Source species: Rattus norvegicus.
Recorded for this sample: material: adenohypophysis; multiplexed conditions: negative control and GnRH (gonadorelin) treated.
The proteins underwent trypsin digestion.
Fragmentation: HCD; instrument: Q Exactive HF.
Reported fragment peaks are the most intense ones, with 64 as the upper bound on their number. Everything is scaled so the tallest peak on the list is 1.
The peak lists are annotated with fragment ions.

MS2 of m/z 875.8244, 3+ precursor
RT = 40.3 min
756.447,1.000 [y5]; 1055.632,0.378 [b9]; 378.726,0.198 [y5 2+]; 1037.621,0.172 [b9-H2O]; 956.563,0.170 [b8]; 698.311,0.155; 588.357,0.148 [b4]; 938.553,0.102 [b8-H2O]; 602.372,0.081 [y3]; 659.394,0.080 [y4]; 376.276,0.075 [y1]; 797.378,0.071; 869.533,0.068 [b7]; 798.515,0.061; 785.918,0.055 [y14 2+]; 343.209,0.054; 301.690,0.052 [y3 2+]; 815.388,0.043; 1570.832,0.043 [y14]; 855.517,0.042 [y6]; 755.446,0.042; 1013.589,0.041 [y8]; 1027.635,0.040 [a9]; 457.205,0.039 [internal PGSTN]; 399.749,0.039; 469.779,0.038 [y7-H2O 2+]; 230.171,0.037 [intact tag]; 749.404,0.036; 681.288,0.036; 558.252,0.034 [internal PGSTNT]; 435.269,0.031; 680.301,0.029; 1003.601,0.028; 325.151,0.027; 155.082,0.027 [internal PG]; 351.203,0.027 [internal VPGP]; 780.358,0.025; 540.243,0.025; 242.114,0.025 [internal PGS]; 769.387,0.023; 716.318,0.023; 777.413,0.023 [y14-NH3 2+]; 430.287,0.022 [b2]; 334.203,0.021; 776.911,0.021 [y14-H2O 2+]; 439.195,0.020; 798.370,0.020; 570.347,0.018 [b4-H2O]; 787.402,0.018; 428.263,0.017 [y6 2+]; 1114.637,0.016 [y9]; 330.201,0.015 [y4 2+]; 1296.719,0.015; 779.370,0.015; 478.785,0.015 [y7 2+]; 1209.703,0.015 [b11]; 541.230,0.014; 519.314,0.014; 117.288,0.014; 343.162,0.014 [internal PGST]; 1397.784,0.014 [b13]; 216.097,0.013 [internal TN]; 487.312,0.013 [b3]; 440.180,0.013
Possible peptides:
- [TMT6plex]-TVGTPIASVPGSTNTGTVPGPEK[TMT6plex] (99%)
Modifications: a TMT 6/10/11-plex tag on the N-terminus and a TMT 6/10/11-plex tag on K23
Chemical formula: C109[13C]8H195N27[15N]2O38
Monoisotopic mass: 2624.4427 Da
Cleavages seen: 16 of 22
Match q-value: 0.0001
Protein: 26S proteasome non-ATPase regulatory subunit 1 (Psmd1, O88761)
Protein positions: 270-292
Protein's organism: Rattus norvegicus
Precursor neutral mass: 2624.451 Da